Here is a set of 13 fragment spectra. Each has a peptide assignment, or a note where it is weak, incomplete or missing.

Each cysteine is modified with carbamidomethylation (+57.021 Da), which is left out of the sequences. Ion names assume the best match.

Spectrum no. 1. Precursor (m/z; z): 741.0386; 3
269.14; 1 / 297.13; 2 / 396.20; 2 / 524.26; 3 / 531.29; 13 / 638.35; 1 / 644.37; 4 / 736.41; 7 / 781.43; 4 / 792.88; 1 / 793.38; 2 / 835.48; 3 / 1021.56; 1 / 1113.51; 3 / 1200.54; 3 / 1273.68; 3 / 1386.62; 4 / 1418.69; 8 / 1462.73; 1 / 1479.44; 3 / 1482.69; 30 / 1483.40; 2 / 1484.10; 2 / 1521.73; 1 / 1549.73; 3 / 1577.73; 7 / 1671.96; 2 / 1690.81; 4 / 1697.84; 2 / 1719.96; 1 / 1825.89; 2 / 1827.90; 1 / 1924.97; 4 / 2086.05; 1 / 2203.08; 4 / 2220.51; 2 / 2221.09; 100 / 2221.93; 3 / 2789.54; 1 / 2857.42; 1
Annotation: no assignments
Rank 1: none found
Precursor neutral mass: 2220.094 Da

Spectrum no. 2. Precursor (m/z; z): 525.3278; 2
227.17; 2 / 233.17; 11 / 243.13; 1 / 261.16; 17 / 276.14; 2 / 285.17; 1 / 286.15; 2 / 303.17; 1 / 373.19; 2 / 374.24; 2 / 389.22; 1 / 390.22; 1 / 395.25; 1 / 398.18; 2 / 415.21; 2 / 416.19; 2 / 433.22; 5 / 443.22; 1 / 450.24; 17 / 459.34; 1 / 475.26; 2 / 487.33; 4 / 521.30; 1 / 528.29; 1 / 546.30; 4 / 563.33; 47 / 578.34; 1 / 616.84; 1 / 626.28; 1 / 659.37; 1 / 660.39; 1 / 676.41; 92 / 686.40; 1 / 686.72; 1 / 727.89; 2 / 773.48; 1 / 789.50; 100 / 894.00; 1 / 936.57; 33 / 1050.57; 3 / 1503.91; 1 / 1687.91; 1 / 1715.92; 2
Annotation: 303.17 -> y2+; 450.24 -> y3+; 563.33 -> y4+; 676.41 -> y5+; 789.50 -> y6+; 395.25 -> y6++; 936.57 -> y7+; 261.16 -> b2+; 374.24 -> b3+; 487.33 -> b4+; 285.17 -> y2-H2O+; 286.15 -> y2-NH3+; 433.22 -> y3-NH3+; 546.30 -> y4-NH3+; 233.17 -> a2+; 459.34 -> a4+; 227.17 -> int IL; 276.14 -> int FQ; 389.22 -> int LFQ
Rank 1: IFILLFQR, high
PTMs: none
Formula: C53H84N12O10
Bond coverage: 6 of 7
Precursor neutral mass: 1048.641 Da

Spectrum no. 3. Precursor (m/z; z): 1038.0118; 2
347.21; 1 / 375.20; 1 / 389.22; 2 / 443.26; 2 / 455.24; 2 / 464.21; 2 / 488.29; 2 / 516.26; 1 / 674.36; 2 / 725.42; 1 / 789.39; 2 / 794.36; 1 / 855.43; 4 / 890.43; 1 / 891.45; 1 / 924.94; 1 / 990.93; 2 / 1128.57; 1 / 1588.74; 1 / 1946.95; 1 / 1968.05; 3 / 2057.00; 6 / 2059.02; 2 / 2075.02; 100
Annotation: 455.24 -> y4+; 855.43 -> y8+; 1128.57 -> y11+; 794.36 -> y15++; 1946.95 -> y18+; 375.20 -> b4+; 488.29 -> b5+; 674.36 -> b6+; 789.39 -> b7+; 890.43 -> b8+; 347.21 -> a4+; 2075.02 -> prec+
Rank 1: GAVFLWDTGSSVGEITGHNK, fairly high
PTMs: none
Formula: C92H139N25O30
Bond coverage: 9 of 19
Precursor neutral mass: 2074.009 Da

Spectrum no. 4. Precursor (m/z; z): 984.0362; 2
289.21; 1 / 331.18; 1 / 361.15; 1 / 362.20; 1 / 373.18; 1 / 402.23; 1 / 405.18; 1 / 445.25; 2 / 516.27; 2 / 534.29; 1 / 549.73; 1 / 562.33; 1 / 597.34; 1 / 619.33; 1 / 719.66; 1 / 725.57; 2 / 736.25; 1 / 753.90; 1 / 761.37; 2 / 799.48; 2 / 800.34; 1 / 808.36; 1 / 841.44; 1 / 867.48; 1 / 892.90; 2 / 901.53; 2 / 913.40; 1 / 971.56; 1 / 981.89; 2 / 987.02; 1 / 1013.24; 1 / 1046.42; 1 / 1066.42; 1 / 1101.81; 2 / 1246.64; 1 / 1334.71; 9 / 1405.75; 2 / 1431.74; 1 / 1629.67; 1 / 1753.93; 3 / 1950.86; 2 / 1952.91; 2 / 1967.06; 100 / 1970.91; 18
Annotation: 445.25 -> y4+; 799.48 -> y8+; 971.56 -> y10+; 619.33 -> y12++; 1334.71 -> y13+; 1405.75 -> y14+; 753.90 -> y15++; 362.20 -> b3+; 562.33 -> b5+; 867.48 -> b8+; 534.29 -> b10++; 1967.06 -> prec+
Rank 1: TIFVTAPHEATAGIIGVNR, fairly high
PTMs: none
Formula: C88H143N25O26
Bond coverage: 10 of 18
Precursor neutral mass: 1966.058 Da

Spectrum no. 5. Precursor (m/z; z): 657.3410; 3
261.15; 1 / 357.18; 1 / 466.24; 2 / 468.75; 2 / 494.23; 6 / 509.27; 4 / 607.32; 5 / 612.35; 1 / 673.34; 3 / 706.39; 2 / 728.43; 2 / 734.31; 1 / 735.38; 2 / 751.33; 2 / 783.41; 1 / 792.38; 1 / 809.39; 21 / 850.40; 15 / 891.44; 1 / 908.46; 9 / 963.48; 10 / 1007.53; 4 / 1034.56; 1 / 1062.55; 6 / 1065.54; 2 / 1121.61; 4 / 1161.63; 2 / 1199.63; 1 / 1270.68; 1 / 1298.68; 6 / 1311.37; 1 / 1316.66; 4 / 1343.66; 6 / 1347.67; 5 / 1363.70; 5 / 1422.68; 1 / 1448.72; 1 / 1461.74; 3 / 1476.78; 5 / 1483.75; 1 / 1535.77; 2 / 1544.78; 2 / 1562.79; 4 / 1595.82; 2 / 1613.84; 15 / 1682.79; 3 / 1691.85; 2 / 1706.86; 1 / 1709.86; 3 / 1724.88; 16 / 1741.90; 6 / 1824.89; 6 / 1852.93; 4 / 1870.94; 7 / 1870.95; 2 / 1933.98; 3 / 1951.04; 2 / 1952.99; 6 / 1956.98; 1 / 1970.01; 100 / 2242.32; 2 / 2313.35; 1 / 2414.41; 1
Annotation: 261.15 -> y2+; 509.27 -> y4+; 809.39 -> y6+; 908.46 -> y7+; 1007.53 -> y8+; 1363.70 -> y11+; 1476.78 -> y12+; 1613.84 -> y13+; 1741.90 -> y14+; 1870.95 -> y15+; 357.18 -> b3+; 494.23 -> b4+; 607.32 -> b5+; 735.38 -> b6+; 850.40 -> b7+; 963.48 -> b8+; 1062.55 -> b9+; 1161.63 -> b10+; 1298.68 -> b11+; 1461.74 -> b12+; 1562.79 -> b13+; 1709.86 -> b14+; 891.44 -> y7-NH3+; 1595.82 -> y13-H2O+; 1724.88 -> y14-NH3+; 1852.93 -> y15-H2O+; 1544.78 -> b13-H2O+; 1691.85 -> b14-H2O+; 466.24 -> a4+; 1034.56 -> a9+; 1270.68 -> a11+; 1970.01 -> prec+
Rank 1: VEQHIQDIVVHYTFNK, high
PTMs: none
Formula: C90H136N24O26
Bond coverage: 14 of 15
Precursor neutral mass: 1969.001 Da

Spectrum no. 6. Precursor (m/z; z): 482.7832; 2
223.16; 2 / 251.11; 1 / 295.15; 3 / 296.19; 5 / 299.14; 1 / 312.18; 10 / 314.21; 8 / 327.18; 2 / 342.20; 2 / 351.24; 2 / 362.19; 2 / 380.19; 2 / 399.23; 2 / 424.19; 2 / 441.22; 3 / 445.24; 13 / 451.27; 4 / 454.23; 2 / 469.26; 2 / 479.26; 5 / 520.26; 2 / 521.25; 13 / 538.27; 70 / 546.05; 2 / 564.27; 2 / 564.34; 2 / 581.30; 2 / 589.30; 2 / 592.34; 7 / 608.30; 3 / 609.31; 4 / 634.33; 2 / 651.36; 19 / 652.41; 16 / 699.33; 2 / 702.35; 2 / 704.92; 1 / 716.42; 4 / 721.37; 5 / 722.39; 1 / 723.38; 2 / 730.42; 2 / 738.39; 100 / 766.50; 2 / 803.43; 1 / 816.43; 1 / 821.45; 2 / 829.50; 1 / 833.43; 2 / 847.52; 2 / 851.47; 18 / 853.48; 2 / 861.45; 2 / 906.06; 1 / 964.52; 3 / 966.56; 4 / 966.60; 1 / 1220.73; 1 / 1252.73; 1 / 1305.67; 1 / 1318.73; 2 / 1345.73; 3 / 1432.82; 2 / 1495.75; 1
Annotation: 312.18 -> y2+; 441.22 -> y3+; 538.27 -> y4+; 651.36 -> y5+; 738.39 -> y6+; 851.47 -> y7+; 314.21 -> b3+; 295.15 -> y2-NH3+; 424.19 -> y3-NH3+; 520.26 -> y4-H2O+; 521.25 -> y4-NH3+; 634.33 -> y5-NH3+; 721.37 -> y6-NH3+; 296.19 -> b3-H2O+
Rank 1: LLSLPEHR, high
PTMs: none
Formula: C43H73N13O12
Bond coverage: 6 of 7
Precursor neutral mass: 963.552 Da

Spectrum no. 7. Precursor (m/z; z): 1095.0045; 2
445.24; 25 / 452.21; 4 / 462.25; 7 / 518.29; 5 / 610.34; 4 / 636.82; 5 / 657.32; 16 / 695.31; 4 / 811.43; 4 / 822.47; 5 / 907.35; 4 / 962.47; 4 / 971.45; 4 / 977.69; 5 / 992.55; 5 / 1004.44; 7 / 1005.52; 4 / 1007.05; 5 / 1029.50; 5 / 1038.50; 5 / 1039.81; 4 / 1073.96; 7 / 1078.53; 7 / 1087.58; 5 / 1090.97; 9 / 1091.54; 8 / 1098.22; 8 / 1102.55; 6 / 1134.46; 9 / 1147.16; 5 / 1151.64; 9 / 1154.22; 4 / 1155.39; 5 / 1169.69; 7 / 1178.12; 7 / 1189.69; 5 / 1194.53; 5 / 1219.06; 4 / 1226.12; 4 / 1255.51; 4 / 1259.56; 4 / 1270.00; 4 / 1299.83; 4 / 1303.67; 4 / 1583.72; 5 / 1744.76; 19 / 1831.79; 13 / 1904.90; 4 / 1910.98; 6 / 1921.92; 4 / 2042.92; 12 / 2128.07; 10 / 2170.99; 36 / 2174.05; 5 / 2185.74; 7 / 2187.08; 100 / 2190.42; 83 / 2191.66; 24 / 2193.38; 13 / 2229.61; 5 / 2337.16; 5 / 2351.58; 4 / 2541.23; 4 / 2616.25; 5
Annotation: 462.25 -> y3+; 1004.44 -> y7+; 1744.76 -> y13+; 1831.79 -> y14+; 445.24 -> b4+; 657.32 -> b6+; 695.31 -> y5-NH3+
Rank 1: FPLSPDWQVDYESYTWR, medium
Precursor neutral mass: 2187.994 Da

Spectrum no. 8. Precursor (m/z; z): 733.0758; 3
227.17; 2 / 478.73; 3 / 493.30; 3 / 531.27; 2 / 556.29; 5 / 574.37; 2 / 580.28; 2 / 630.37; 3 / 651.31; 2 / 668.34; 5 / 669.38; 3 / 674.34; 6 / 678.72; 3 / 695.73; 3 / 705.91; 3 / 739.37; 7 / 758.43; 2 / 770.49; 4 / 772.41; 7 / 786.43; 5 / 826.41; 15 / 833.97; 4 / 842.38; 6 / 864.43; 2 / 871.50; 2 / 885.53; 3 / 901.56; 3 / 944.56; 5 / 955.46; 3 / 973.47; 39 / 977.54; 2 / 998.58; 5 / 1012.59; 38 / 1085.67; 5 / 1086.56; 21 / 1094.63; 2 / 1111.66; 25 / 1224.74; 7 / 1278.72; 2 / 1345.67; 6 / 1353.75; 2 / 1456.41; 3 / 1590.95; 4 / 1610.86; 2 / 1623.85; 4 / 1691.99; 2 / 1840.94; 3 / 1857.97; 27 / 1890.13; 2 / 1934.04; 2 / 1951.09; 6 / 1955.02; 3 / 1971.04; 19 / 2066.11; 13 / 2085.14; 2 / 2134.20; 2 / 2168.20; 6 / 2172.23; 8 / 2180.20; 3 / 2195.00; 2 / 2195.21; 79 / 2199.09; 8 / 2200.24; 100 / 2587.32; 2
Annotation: 531.27 -> y5+; 668.34 -> y6+; 739.37 -> y7+; 826.41 -> y8+; 973.47 -> y9+; 1086.56 -> y10+; 1623.85 -> y15+; 1857.97 -> y17+; 1971.04 -> y18+; 227.17 -> b2+; 574.37 -> b5+; 770.49 -> b7+; 1012.59 -> b9+; 1111.66 -> b10+; 1224.74 -> b11+; 833.97 -> b15++; 1951.09 -> b18+; 2066.11 -> b19+; 651.31 -> y6-NH3+; 955.46 -> y9-H2O+; 478.73 -> y9-NH3++; 1840.94 -> y17-NH3+; 1094.63 -> b10-NH3+; 1934.04 -> b18-NH3+
Rank 1: LLIPHPVNQVIFSAHLGNDL, high
PTMs: none
Formula: C102H161N27O27
Bond coverage: 13 of 19
Precursor neutral mass: 2196.206 Da

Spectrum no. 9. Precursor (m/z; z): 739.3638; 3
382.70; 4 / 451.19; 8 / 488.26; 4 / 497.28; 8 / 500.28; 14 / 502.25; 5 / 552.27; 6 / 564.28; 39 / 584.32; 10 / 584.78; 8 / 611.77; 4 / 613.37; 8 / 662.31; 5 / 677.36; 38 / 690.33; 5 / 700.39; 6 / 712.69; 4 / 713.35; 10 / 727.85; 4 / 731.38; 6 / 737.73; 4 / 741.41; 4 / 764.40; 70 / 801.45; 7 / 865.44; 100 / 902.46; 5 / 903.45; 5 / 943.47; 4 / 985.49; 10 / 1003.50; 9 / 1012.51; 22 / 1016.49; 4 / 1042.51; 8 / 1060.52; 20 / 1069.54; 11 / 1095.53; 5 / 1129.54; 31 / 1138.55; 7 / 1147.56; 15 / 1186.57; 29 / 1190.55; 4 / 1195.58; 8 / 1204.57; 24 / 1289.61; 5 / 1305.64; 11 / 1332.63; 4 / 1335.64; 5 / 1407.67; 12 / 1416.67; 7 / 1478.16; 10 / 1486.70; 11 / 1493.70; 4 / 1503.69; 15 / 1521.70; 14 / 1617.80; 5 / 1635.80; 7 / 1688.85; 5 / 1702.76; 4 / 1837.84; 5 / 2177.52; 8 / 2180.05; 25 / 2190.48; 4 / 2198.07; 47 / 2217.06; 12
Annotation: 451.19 -> y3+; 564.28 -> y4+; 677.36 -> y5+; 764.40 -> y6+; 382.70 -> y6++; 865.44 -> y7+; 1012.51 -> y8+; 1069.54 -> y9+; 497.28 -> b4+; 584.32 -> b5+; 731.38 -> b6+; 902.46 -> b9+; 1003.50 -> b10+; 502.25 -> b10++; 1060.52 -> b11+; 1147.56 -> b12+; 1204.57 -> b13+; 500.28 -> y4-CH4SO+; 613.37 -> y5-CH4SO+; 700.39 -> y6-CH4SO+; 801.45 -> y7-CH4SO+; 1138.55 -> y10-H2O+; 1195.58 -> y11-H2O+; 1702.76 -> y17-NH3+; 985.49 -> b10-H2O+; 1042.51 -> b11-H2O+; 1129.54 -> b12-H2O+; 1186.57 -> b13-H2O+; 1521.70 -> b16-H2O+
Rank 1: LVFHSFGGGTGSGFTSLLM(ox)ER, high
PTMs: oxidation on M19
Formula: C99H150N26O30S
Bond coverage: 13 of 20
Precursor neutral mass: 2215.070 Da

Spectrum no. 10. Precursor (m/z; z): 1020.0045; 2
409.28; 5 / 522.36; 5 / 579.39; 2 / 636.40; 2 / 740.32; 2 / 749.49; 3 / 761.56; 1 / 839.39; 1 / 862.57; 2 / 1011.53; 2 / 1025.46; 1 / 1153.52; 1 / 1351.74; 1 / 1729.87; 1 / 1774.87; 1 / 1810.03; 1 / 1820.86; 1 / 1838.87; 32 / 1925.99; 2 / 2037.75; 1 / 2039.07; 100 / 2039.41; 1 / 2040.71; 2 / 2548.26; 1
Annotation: 740.32 -> y6+; 839.39 -> y7+; 1025.46 -> y8+; 1153.52 -> y9+; 1838.87 -> y16+; 1774.87 -> y16-CH4SO+; 1820.86 -> y16-H2O+
Rank 1: TVPAGM(ox)TVIQWVSDFSER, fairly high
PTMs: oxidation on M6
Formula: C90H139N23O29S
Bond coverage: 5 of 17
Precursor neutral mass: 2037.994 Da

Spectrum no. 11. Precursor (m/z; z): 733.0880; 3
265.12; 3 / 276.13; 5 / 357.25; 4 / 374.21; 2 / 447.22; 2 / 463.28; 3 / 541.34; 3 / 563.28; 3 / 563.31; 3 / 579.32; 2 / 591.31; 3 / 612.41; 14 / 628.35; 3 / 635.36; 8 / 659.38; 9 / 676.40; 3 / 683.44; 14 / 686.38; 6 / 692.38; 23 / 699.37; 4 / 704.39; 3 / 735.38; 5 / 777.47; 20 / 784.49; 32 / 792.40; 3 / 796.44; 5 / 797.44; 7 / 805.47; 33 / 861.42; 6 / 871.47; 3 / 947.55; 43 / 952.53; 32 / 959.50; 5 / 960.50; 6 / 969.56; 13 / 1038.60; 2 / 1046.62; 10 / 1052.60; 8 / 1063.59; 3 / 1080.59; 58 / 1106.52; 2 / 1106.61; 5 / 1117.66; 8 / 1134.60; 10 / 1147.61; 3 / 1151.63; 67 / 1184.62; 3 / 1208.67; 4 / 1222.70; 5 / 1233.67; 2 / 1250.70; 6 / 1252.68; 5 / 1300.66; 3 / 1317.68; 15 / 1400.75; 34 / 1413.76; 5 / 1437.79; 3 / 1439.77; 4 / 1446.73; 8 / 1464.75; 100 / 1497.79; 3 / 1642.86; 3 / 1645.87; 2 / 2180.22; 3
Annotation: 357.25 -> y3+; 612.41 -> y6+; 683.44 -> y7+; 784.49 -> y8+; 947.55 -> y9+; 1046.62 -> y10+; 1117.66 -> y11+; 635.36 -> b5+; 692.38 -> b6+; 805.47 -> b7+; 952.53 -> b8+; 1080.59 -> b9+; 1151.63 -> b10+; 1250.70 -> b11+; 1413.76 -> b12+; 1642.86 -> b15+; 871.47 -> b16++; 1134.60 -> b10-NH3+; 1233.67 -> b11-NH3+; 1497.79 -> b13-NH3+; 777.47 -> a7+; 1052.60 -> a9+; 1222.70 -> a11+; 265.12 -> int YT; 276.13 -> int FQ; 447.22 -> int EGIF
Rank 1: RVHLEGIFQAVYTAGVVLPK, high
PTMs: none
Formula: C103H165N27O26
Bond coverage: 13 of 19
Precursor neutral mass: 2196.242 Da

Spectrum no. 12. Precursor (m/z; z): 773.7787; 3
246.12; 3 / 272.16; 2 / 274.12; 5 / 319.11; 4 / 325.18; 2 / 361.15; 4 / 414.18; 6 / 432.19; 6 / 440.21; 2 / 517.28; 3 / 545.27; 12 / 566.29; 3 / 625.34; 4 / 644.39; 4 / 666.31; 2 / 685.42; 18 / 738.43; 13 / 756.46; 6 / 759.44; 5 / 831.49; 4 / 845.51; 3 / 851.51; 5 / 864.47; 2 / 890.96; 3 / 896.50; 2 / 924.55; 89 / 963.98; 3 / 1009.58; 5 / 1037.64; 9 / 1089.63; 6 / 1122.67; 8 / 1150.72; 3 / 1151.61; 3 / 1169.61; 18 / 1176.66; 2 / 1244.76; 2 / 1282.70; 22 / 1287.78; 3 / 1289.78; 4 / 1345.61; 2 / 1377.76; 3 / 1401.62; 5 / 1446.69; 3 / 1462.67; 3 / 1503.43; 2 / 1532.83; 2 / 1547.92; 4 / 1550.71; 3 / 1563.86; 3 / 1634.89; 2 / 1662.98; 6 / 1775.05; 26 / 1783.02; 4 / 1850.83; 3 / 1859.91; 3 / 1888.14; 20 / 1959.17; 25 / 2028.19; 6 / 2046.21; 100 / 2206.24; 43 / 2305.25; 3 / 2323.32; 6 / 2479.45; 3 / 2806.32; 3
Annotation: 685.42 -> y6+; 756.46 -> y7+; 924.55 -> y9+; 1037.64 -> y10+; 1150.72 -> y11+; 1287.78 -> y12+; 644.39 -> y12++; 1547.92 -> y14+; 831.49 -> y15++; 1775.05 -> y16+; 1888.14 -> y17+; 1959.17 -> y18+; 2046.21 -> y19+; 2206.24 -> y20+; 274.12 -> b2+; 361.15 -> b3+; 432.19 -> b4+; 545.27 -> b5+; 1169.61 -> b10+; 1282.70 -> b11+; 1563.86 -> b14+; 2028.19 -> y19-H2O+; 414.18 -> b4-H2O+; 1151.61 -> b10-H2O+; 1377.76 -> b12-H2O+; 246.12 -> a2+; 517.28 -> a5+; 272.16 -> int SAI; 319.11 -> int CSA; 566.29 -> int PAAPQT
Rank 1: ICSAIINLFHLIPAAPQTLVK, high
PTMs: only the fixed ones
Formula: C108H179N27O27S
Bond coverage: 13 of 20
Precursor neutral mass: 2318.314 Da

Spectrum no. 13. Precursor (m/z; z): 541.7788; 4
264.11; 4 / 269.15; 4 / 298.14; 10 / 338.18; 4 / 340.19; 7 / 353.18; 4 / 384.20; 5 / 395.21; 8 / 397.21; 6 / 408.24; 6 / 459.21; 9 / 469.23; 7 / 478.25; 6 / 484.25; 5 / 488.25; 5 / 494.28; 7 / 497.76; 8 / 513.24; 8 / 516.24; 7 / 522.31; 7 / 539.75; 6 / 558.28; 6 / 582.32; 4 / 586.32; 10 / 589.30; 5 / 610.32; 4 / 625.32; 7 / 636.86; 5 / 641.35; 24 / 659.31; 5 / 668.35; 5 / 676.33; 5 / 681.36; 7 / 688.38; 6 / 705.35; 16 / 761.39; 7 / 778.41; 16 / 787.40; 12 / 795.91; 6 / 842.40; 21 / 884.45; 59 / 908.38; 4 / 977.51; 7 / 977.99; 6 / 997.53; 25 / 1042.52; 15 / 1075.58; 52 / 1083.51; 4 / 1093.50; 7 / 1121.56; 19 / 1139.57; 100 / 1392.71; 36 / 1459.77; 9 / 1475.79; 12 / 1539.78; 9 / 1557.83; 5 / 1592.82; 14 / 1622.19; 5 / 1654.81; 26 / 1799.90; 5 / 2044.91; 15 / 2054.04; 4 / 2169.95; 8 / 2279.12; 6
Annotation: 459.21 -> y3+; 558.28 -> y4+; 705.35 -> y5+; 353.18 -> y5++; 842.40 -> y6+; 478.25 -> y7++; 1042.52 -> y8+; 1139.57 -> y9+; 668.35 -> y11++; 1392.71 -> y12+; 1539.78 -> y13+; 1654.81 -> y14+; 340.19 -> b3+; 625.32 -> b6+; 1459.77 -> b14+; 395.21 -> y3-CH4SO+; 494.28 -> y4-CH4SO+; 641.35 -> y5-CH4SO+; 778.41 -> y6-CH4SO+; 1075.58 -> y9-CH4SO+; 1121.56 -> y9-H2O+; 1475.79 -> y13-CH4SO+; 761.39 -> y13-H2O++; 298.14 -> int PEA; 338.18 -> int SLH; 384.20 -> int HFV; 397.21 -> int PEAV; 659.31 -> int PEAVDF
Rank 1: LPEAVDFGT(-h2o)LPSLHFVHM(ox)R, fairly high
PTMs: dehydration on T9 and oxidation on M18
Formula: C100H150N26O26S
Bond coverage: 12 of 18
Precursor neutral mass: 2163.086 Da

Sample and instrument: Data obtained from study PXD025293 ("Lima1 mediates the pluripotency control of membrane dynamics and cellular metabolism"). The biological source of the sample is Mus musculus. Cleaved with trypsin. Acquisition instrument: timsTOF Pro. Note that fragments of known charge are reported as if singly charged.